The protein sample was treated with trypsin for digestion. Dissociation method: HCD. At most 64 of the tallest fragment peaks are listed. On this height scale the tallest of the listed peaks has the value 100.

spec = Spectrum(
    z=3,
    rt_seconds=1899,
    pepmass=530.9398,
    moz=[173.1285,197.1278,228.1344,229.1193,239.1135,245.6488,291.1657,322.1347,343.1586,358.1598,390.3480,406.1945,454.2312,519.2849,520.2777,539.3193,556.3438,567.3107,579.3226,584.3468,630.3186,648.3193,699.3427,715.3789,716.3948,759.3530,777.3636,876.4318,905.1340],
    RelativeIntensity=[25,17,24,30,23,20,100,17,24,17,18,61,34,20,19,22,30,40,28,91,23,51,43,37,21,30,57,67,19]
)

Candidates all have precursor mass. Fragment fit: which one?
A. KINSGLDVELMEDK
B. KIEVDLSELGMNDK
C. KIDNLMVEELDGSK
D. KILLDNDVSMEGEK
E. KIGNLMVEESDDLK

Choose C, KIDNLMVEELDGSK. The b and y ions that match come to 0 for A, 0 for B, 8 for C, 0 for D and 0 for E.

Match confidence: high, 99%
Marked peaks: 228.13 [int(NL)], 229.12 [int(ID)], 291.17 [y3], 343.16 [int(IDN)], 358.16 [int(VEE)], 406.19 [y4], 454.23 [b4-NH3], 519.28 [y5], 556.34 [a5], 567.31 [b5-NH3], 584.35 [b5], 630.32 [y6-H2O], 648.32 [y6], 715.38 [b6], 759.35 [y7-H2O], 777.36 [y7], 876.43 [y8]